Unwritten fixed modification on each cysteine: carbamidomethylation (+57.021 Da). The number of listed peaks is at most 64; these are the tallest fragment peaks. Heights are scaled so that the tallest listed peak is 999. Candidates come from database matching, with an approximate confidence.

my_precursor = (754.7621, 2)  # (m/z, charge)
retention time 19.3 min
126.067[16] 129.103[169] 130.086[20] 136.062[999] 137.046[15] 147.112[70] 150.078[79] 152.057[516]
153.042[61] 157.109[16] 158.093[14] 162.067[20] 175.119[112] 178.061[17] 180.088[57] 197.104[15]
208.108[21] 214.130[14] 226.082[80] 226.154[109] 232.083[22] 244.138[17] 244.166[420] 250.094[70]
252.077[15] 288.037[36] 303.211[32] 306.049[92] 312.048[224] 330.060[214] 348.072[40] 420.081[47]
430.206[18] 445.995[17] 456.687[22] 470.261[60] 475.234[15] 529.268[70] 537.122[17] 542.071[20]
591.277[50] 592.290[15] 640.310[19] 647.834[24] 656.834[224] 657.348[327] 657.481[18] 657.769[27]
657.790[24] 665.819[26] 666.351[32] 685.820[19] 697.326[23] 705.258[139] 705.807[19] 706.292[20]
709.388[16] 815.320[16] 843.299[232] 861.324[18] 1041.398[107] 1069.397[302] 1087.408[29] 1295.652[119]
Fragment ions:
ion	m/z
y1 +K	147.112
y2 +P	244.166
y4 +PE	470.261
b2 +GR	214.130
b4 +SE	430.206
b6 +CD	705.258
y1-18	129.103
y1-17	130.086
y2-18	226.154
b2-17	197.104
Sequence: GRSECDS(ph)S(ph)PEPK - 0.90
Modified residues: phosphorylation on S7 and phosphorylation on S8
Formula: C52H87N17O29P2S
Error: +3.0 ppm
Protein match: Serine/arginine repetitive matrix protein 2 (Srrm2, Q8BTI8)
Protein's organism: Mus musculus

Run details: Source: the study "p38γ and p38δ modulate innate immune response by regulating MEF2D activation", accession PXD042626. The sample analysed here came from Mus musculus. The proteins were cleaved with trypsin. Data were collected on Q Exactive HF.